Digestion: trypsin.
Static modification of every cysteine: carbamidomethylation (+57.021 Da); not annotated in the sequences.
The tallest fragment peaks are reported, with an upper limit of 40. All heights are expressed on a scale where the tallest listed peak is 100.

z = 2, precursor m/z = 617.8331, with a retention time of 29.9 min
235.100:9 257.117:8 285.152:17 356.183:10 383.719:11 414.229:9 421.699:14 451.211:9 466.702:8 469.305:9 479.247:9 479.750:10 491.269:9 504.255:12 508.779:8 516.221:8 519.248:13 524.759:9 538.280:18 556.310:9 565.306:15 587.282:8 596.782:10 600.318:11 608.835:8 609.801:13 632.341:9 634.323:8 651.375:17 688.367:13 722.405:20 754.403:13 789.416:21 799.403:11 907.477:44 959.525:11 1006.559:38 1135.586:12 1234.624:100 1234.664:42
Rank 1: VEVGQAIYVEK
Match probability: 0.99
Modifications: none
Formula: C56H91N13O18
Calculated mass: 1233.6605 Da
Explained intensity: 36%
Cleavages seen: 7 of 10
Residues whose order the peaks leave open: G4-Q5, Y8-V9, E10-K11
Peak assignments: 285.15 is internal VGQ | 538.28 is y4 | 608.84 is precursor-H2O²⁺ | 651.38 is y5 | 722.41 is y6 | 907.48 is y8 | 959.53 is b9 | 1006.56 is y9 | 1135.59 is y10 | 1234.66 is precursor